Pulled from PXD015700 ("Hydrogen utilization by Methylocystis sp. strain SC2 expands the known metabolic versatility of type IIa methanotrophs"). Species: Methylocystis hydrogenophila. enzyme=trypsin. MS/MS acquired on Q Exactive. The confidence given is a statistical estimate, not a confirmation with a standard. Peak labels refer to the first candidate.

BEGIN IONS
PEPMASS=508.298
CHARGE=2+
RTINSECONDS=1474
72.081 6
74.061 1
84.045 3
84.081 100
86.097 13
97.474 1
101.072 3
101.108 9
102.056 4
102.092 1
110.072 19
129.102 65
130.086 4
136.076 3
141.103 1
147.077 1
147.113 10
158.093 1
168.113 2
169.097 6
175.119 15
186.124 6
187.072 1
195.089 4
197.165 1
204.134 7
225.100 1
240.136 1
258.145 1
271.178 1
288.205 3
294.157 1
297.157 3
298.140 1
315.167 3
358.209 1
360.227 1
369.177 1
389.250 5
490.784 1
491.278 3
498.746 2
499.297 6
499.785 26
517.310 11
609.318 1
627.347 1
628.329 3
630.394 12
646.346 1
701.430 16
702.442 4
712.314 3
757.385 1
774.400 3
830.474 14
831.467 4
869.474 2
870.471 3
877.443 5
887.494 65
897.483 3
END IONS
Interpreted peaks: 74.06 [Imm-T]; 84.05 [Imm-E-H2O]; 84.08 [Imm-K-NH3]; 86.10 [Imm-L/I]; 101.07 [Imm-Q]; 101.11 [a1]; 102.06 [Imm-E]; 158.09 [y1-NH3]; 168.11 [b2-H2O]; 169.10 [b2-NH3]; 175.12 [y1]; 186.12 [b2]; 187.07 [internal-GE]; 271.18 [y2-NH3]; 288.21 [y2]; 297.16 [b3-H2O]; 298.14 [b3-NH3]; 315.17 [b3]; 369.18 [b4-NH3]; 389.25 [y3]; 499.30 [y4-H2O]; 499.79 [prec-NH3 2+]; 517.31 [y4]; 627.35 [b6]; 630.39 [y5]; 701.43 [y6]; 830.47 [y7]; 869.47 [y8-H2O]; 870.47 [y8-NH3]; 887.49 [y8]
Interpretation: KGEALQTLR
Chance of being right: 0.99
Close rivals: none found
Theoretical neutral mass: 1014.5822 Da
Matched intensity: 68%
Backbone bonds with an ion: 8 of 8
Observed mass: 1014.581 Da